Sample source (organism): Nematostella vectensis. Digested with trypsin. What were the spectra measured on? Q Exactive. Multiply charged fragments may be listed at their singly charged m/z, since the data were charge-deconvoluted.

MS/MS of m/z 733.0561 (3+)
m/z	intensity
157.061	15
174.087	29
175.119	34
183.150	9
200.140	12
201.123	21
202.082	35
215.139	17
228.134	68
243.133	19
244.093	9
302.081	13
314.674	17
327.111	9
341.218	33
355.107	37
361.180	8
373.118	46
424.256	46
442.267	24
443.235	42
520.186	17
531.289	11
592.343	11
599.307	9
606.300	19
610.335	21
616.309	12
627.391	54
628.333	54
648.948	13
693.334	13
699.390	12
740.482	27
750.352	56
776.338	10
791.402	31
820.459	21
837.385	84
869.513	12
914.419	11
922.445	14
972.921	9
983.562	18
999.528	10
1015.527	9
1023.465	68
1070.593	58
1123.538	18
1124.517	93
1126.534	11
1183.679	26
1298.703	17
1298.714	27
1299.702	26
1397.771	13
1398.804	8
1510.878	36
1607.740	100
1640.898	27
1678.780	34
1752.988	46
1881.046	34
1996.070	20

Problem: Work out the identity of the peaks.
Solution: a2 174.087, y1 175.119, y3-NH3^2+ 200.140, b2 202.082, int DGA 244.093, y10^2+ 592.343, y5 627.391, y12^2+ 699.390, y6 740.482, y14^2+ 820.459, y7 869.513, y8 983.562, y9 1070.593, y10 1183.679, y11 1298.703, y11 isotope 1299.702, y12 1397.771, y15 1752.988, y17 1881.046, y18 1996.070

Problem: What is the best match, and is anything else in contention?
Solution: NSDGALELVDLSNELPNLKR - secure